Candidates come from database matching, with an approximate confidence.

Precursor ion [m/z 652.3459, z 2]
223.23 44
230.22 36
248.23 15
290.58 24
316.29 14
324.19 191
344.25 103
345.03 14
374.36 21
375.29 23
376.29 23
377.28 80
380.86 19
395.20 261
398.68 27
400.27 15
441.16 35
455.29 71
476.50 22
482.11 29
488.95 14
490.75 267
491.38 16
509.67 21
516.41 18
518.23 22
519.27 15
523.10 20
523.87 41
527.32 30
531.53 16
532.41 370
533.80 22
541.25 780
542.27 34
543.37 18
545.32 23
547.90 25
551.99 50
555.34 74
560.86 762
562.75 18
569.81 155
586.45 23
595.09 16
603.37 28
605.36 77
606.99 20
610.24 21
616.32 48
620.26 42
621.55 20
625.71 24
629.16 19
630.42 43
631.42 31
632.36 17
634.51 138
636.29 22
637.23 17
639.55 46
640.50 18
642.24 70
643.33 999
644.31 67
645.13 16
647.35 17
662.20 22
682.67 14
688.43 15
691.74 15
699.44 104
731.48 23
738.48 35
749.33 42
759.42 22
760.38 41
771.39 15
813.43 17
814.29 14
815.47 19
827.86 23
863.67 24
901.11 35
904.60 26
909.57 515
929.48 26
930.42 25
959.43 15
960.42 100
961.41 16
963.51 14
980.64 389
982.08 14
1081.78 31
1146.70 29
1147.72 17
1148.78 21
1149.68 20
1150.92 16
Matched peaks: 643.33 parent-H2O²⁺; 909.57 b7; 980.64 b8; 395.20 y4; 324.19 y3; 699.44 b5; 344.25 b1; 960.42 y10; 377.28 y4-H2O; 605.36 y6; 555.34 b3; 223.23 y2; 749.33 y8; 527.32 a3; 731.48 y8-H2O; 961.41 y10 13C
Shortlist:
- (tmt)-NPNSGPIATGF - 0.99
Monoisotopic mass: 1302.6771 Da
Cleavages seen: 6 of 10
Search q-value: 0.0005
Taxon: Paratrimastix pyriformis
Precursor neutral mass: 1302.677 Da
Cleavage: one end was not made by the enzyme
Order not fixed by the main ion series: P2-N3, S4-G5, P6-I7, G10-F11

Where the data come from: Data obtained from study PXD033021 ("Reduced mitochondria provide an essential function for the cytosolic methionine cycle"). Taxonomy: Paratrimastix pyriformis. Conditions of this sample: material: cells; tmt channels: differential centrifugation subcellular fractions (LOPIT). The proteins underwent trypsin digestion. Acquisition: CID on Orbitrap Fusion. Expect fragment mass errors of up to 0.5 m/z.